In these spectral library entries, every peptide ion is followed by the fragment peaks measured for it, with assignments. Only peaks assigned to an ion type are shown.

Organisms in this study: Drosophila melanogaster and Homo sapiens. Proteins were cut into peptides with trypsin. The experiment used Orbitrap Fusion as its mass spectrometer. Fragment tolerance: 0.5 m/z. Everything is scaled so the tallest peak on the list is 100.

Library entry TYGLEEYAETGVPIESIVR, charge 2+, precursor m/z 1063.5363
136.07   9% "Y immonium"; 175.10   10% "y1"; 237.12   16% "a2"; 265.09   10% "b2"
274.19   5% "y2"; 322.15   28% "b3"; 407.10   8% "a4"; 435.09   6% "b4"
474.26   15% "y4"; 475.19   5% "y4 13C"; 536.15   4% "a5"; 546.21   7% "b5-18"
564.21   7% "b5"; 603.22   6% "y5"; 665.27   4% "a6"; 675.25   12% "b6-18"
693.17   7% "b6"; 716.29   5% "y6"; 796.35   6% "y7-17"; 813.37   100% "y7"
814.37   43% "y7 13C"; 828.35   4% "a7"; 838.23   5% "b7-18"; 909.29   4% "b8-18"
912.37   10% "y8"; 913.42   4% "y8 13C"; 927.27   5% "b8"; 969.44   31% "y9"
1038.36   4% "b9-18"; 1070.49   27% "y10"; 1071.49   21% "y10 13C"; 1199.52   15% "y11"
1200.59   14% "y11 13C"; 1270.58   13% "y12"; 1271.52   12% "y12 13C"; 1433.58   4% "y13"
Probability: 99%

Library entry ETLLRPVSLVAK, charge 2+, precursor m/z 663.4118
147.12   63% "y1"; 200.11   28% "y2-18"; 218.17   100% "y2"; 317.21   19% "y3"
439.25   15% "b4-18"; 505.37   29% "b9(2+)"; 598.99   23% "y11(2+)"; 613.18   15% "b5"
654.48   52% "prec-18(2+)"; 713.38   17% "y7"; 879.37   19% "b8-17"; 880.37   13% "b8-17 13C"
896.42   29% "b8"; 897.41   12% "b8 13C"; 981.52   18% "a9"; 992.41   21% "b9-17"
993.40   15% "b9-17 13C"; 1009.49   82% "b9"; 1010.48   33% "b9 13C"; 1108.55   72% "b10"
1109.53   44% "b10 13C"; 1151.63   20% "a11"; 1179.61   41% "b11"; 1180.58   20% "b11 13C"
Probability: 99%

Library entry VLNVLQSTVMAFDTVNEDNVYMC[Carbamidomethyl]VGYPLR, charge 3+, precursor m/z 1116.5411
120.08   9% "F immonium"; 136.01   8% "Y immonium"; 175.11   24% "y1"; 185.08   8% "a2"
213.06   10% "b2"; 327.08   37% "b3"; 368.10   12% "y3-17"; 385.15   100% "y3"
386.12   34% "y3 13C"; 398.20   13% "a4"; 426.16   18% "b4"; 539.16   11% "b5"
548.26   33% "y4"; 549.22   9% "y4 13C"; 605.24   67% "y5"; 606.20   22% "y5 13C"
667.22   19% "b6"; 704.22   9% "y6"; 760.69   8% "b14(2+)"; 864.19   19% "y7"
936.48   14% "b9-18"; 995.32   35% "y8"; 1068.37   8% "b10-17"; 1158.42   44% "y9"
Probability: 99%

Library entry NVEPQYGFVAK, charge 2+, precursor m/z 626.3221
120.12   30% "F immonium"; 129.13   39% "y1-18"; 136.13   11% "Y immonium"; 147.11   21% "y1"
186.16   100% "a2"; 197.11   9% "b2-17"; 201.13   25% "y2-17"; 214.14   56% "b2"
218.18   12% "y2"; 343.18   24% "b3"; 455.34   33% "y8(2+)"; 519.85   8% "y9(2+)"
521.27   14% "y5"; 617.36   13% "prec-18(2+)"; 684.27   21% "y6"; 909.40   87% "y8"
910.35   33% "y8 13C"; 1038.42   26% "y9"; 1039.45   13% "y9 13C"
Probability: 99%

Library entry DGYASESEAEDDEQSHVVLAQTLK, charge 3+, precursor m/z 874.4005
129.08   19% "y1-18"; 136.08   100% "Y immonium"; 147.05   12% "y1"; 336.04   43% "b3"
407.02   13% "b4"; 476.13   11% "b5-18"; 560.26   15% "y5"; 673.29   17% "y6"
676.96   18% "y12(2+)"; 772.40   12% "y7"; 792.15   16% "y14(2+)"; 856.52   31% "y15(2+)"
868.34   16% "prec-18(3+)"; 891.89   43% "y16(2+)"; 956.66   19% "y17(2+)"; 999.96   66% "y18(2+)"
1064.42   25% "y19(2+)"; 1095.42   18% "y10"; 1108.04   46% "y20(2+)"; 1143.60   29% "y21(2+)"
Probability: 99%